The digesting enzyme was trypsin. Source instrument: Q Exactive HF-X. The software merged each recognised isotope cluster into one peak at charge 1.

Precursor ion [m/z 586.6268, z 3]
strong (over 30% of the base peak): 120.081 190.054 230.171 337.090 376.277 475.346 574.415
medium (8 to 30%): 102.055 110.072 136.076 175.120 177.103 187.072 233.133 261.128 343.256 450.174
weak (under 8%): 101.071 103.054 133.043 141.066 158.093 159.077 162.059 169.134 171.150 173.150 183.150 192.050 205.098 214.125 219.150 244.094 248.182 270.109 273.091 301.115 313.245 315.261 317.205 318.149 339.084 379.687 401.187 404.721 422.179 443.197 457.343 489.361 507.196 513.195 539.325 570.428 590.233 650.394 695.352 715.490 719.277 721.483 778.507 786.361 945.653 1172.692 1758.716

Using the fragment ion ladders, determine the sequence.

In neutral form, the 3+ precursor at m/z 586.6268 has a mass of 1756.859 Da.

The y series is read from the C-terminus and starts from water plus a proton (19.018):
y1 376.277: +357.259 = K(+229.16)
y2 475.346: +99.069 = V
y3 574.415: +99.069 = V
y4 721.483: +147.068 = F
y5 778.507: +57.024 = G
The gap from the last y ion to the whole peptide (MH+) is 979.36, which corresponds to a stretch of undetermined residues

b series, read from the N-terminus, starting from a proton (1.007):
b1 190.054: +189.047 = M(+15.99) with the terminal +42.01
b2 337.090: +147.036 = M(+15.99)
b3 450.174: +113.084 = L/I
b4 507.196: +57.022 = G

The complement of y 778.507 lies 473.17 from b 507.196: a stretch of undetermined residues

From these steps alone: [Acetyl]-M[Oxidation]M[Oxidation]LG[473.17]GFVVK[TMT6plex]. L = Leu or Ile.

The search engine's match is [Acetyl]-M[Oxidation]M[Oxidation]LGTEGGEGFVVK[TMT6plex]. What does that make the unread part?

The gap of 473.17 is TEGGE, calculated 473.176.
Calculated mass 1756.858 Da; observed 1756.859 Da.

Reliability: confident
Matched peaks: immonium E 102.06 | immonium F 120.08 | internal GT-H2O 141.07 | internal GT 159.08 | a1 162.06 | internal GF-CO 177.10 | internal EG 187.07 | b1 190.05 | internal GF 205.10 | whole tag 230.17 | internal M[Oxidation]L-CO 233.13 | internal EGG 244.09 | internal M[Oxidation]L 261.13 | b2-CH4SO 273.09 | internal GGEG 301.12 | internal M[Oxidation]LG 318.15 | b2 337.09 | y1 376.28 | a3 422.18 | b4-CH4SO 443.20 | b3 450.17 | y2 475.35 | b4 507.20 | y3 574.42 | b5-H2O 590.23 | b6-H2O 719.28 | y4 721.48 | y5 778.51